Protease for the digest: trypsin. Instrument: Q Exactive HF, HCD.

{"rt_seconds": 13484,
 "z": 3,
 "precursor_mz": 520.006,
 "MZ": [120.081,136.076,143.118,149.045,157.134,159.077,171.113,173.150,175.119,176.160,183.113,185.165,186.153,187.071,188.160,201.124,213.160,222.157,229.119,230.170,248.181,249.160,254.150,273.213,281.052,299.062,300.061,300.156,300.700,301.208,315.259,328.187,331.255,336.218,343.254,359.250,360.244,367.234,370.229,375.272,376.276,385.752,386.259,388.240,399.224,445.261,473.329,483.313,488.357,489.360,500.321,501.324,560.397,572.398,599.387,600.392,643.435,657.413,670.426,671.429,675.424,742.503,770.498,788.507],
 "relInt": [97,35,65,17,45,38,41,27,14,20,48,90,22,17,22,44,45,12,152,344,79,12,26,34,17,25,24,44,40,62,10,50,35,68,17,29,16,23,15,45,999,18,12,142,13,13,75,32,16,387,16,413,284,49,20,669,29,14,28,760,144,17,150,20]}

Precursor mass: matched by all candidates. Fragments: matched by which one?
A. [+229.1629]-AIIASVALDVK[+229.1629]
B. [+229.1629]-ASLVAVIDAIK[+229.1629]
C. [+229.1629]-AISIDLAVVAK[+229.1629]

Option: B; peptide: [+229.1629]-ASLVAVIDAIK[+229.1629]. How many b and y ions match? 2 for A, 11 for B and 3 for C.

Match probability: 99%
Explained peaks:
m/z 143.12: internal VA-CO
m/z 159.08: internal DA-CO
m/z 171.11: internal VA
m/z 183.11: internal SL-H2O
m/z 185.17: internal LV-CO
m/z 187.07: internal DA
m/z 201.12: internal SL
m/z 213.16: internal LV
m/z 229.12: internal ID
m/z 230.17: tag ion
m/z 273.21: a1
m/z 300.16: internal IDA
m/z 301.21: b1
m/z 328.19: internal VID
m/z 359.25: y1-NH3
m/z 360.24: a2
m/z 370.23: b2-H2O
m/z 376.28: y1
m/z 385.75: y5-H2O++
m/z 388.24: b2
m/z 399.22: internal AVID
m/z 473.33: a3
m/z 483.31: b3-H2O
m/z 489.36: y2
m/z 501.32: b3
m/z 560.40: y3
m/z 572.40: a4
m/z 600.39: b4
m/z 643.44: a5
m/z 657.41: y4-H2O
m/z 671.43: b5
m/z 675.42: y4
m/z 742.50: a6
m/z 770.50: b6
m/z 788.51: y5